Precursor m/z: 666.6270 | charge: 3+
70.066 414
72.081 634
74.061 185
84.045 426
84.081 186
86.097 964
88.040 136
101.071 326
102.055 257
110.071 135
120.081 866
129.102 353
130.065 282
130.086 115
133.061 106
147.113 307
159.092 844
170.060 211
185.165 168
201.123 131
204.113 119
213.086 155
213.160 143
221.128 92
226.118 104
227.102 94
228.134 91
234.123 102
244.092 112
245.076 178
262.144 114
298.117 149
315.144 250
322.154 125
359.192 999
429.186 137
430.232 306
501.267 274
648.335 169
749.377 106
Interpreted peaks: {"imm P": 70.066, "y1²⁺": 74.061, "imm E-H2O": 84.045, "imm K-NH3": 84.081, "imm D": 88.040, "imm Q": 101.071, "imm E": 102.055, "imm F": 120.081, "y1-H2O": 129.102, "y1-NH3": 130.086, "y1": 147.113, "imm W": 159.092, "internal PD": 213.086, "internal DQ": 244.092, "internal DE": 245.076, "y2": 262.144, "b2-NH3": 298.117, "b2": 315.144, "y3": 359.192, "b3": 429.186, "y4": 430.232, "y5": 501.267, "y6": 648.335, "y7": 749.377}
Proposed sequence: WQNFWDEDQTFAAPDK (confidence 99%)
Formula: C92H120N22O29
Precursor error: +0.0 ppm
Backbone bonds with an ion: 9 of 15
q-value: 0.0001
Protein match: Leucine--tRNA ligase (leuS, A0ABN9YPF6)
Position in protein: 12-27

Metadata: Organism: Fructobacillus tropaeoli. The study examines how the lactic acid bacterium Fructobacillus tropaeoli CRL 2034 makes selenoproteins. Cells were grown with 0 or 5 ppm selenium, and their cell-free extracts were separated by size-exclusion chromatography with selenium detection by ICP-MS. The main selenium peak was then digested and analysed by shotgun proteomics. The peptides come from proteins digested with trypsin. The mass spectrometer used was Q Exactive HF, with HCD as the fragmentation method.